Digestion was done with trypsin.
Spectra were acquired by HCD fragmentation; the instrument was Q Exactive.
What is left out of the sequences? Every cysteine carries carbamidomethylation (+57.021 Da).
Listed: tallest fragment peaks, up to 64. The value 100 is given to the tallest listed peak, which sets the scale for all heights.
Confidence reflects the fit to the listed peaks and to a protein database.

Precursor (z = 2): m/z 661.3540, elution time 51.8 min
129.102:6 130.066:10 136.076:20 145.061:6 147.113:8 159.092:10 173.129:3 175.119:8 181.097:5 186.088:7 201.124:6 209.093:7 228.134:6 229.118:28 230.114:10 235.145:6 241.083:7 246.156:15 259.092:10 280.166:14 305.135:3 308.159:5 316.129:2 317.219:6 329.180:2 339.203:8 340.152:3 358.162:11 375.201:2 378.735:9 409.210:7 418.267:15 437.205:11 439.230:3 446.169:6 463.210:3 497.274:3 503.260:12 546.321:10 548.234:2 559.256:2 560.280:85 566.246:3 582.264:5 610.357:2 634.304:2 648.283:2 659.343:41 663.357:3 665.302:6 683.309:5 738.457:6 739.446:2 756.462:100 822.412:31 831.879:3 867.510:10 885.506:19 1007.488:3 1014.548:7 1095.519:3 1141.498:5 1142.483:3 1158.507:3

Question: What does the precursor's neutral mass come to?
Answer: Evaluating 2 × (m/z − 1.00728) gives 1320.693 Da.

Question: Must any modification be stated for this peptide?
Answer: The answer is yes: cyclisation to pyroglutamate on the N-terminus.

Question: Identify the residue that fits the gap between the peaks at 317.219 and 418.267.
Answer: The match is threonine (T): gap 101.048, residue mass 101.048.

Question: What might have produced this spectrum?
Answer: (-17.03)-QPVEEPLQTGIK, 0.99

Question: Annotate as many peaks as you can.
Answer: {"y1-H2O": 129.10, "y1": 147.11, "a2": 181.10, "b2": 209.09, "a3": 280.17, "b3": 308.16, "y3": 317.22, "internal PLQ": 339.20, "internal VEE-H2O": 340.15, "internal VEE": 358.16, "y7^2": 378.74, "a4": 409.21, "y4": 418.27, "b4": 437.21, "internal PLQTG": 497.27, "y5": 546.32, "b5-H2O": 548.23, "b5": 566.25, "internal PLQTGI": 610.36, "y7-H2O": 738.46, "y7": 756.46, "y8": 885.51, "y9": 1014.55}

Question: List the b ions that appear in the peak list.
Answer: b2, b3, b4 and b5.